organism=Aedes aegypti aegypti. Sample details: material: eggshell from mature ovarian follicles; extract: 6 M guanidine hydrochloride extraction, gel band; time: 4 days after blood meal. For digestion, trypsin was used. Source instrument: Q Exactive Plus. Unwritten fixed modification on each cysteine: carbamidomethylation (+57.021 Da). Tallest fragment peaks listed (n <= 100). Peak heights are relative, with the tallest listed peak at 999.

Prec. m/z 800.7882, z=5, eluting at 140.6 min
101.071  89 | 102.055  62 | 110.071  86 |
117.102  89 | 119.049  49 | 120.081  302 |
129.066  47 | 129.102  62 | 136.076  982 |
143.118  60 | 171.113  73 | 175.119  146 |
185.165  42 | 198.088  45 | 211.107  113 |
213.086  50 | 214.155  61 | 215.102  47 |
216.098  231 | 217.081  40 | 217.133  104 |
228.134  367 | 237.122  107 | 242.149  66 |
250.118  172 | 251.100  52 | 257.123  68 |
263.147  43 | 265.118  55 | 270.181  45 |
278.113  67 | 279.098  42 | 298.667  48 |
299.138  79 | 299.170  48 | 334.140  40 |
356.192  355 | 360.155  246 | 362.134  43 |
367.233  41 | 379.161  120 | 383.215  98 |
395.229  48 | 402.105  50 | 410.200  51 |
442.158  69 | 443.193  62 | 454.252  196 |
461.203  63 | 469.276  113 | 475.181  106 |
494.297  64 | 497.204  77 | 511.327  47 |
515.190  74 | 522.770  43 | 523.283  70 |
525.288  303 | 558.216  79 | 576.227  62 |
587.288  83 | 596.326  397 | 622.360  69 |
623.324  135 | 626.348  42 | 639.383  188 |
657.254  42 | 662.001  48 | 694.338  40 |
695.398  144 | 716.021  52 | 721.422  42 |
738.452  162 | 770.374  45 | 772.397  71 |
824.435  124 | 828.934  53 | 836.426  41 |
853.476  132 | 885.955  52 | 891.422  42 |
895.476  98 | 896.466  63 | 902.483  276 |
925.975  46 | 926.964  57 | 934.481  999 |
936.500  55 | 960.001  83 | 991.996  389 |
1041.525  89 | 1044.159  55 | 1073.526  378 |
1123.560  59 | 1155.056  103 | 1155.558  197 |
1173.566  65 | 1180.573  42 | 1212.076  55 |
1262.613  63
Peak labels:
- y_1 +R, 175.12
- y_3 +AH, 383.22
- y_4 +A, 454.25
- y_5 +A, 525.29
- y_5++, 263.15
- y_6 +A, 596.33
- y_6++, 298.67
- y_7 +V, 695.40
- y_8 +E, 824.44
- y_9 +A, 895.48
- y_13++, 694.34
- y_14++ +R, 772.40
- y_15++ +L, 828.93
- y_16++ +N, 885.96
- y_17++ +P, 934.48
- y_17+++, 623.32
- y_18++ +D, 992.00
- y_19++ +Y, 1073.53
- y_19+++, 716.02
- y_20++ +Y, 1155.06
- y_20+++, 770.37
- y_21++ +N, 1212.08
- y_22++ +T, 1262.61
- b_2 +VQ, 228.13
- b_3 +Q, 356.19
- b_4 +L, 469.28
- b_6 +GL, 639.38
- b_7 +V, 738.45
- b_8 +D, 853.48
- y_17-CH4SO++, 902.48
- y_17-NH3++, 925.98
- y_18-CH4SO++, 960.00
- y_19-CH4SO++, 1041.53
- b_2-NH3, 211.11
- b_6-NH3, 622.36
- b_7-NH3, 721.42
- internal LG-CO, 143.12
- internal LG, 171.11
- internal TN-H2O, 198.09
- internal DP, 213.09
- internal QL-CO, 214.16
- internal VD, 215.10
- internal TN, 216.10
- internal DT, 217.08
- internal TY-CO, 237.12
- internal QL, 242.15
- internal NY-CO, 250.12
- internal YD-CO, 251.10
- internal QQ, 257.12
- internal TY, 265.12
- internal GLV, 270.18
- internal NY, 278.11
- internal YD, 279.10
- internal QLG, 299.17
- internal DPF, 360.16
- internal YTN, 379.16
- internal YYD, 442.16
- internal PFDT, 461.20
- internal DPFD, 475.18
- immonium Q, 101.07
- immonium E, 102.06
- immonium H, 110.07
- immonium F, 120.08
- immonium Y, 136.08
- y_20++ 13C, 1155.56
Best candidate: VQQLGLVDPFDTYTNYYDPNLRPM[+15.9949]TFAEVAAAAHR, almost certain, 99%
Mods: oxidation on M24
Formula: C180H267N47O55S
Precursor error: -5.4 ppm
Matched intensity: 83%
Bond coverage: 24 of 34
Observed mass: 3998.905 Da
Order not fixed by the main ion series: V1-Q2, G5-L6, P9-Y13, P23-F26, A33-H34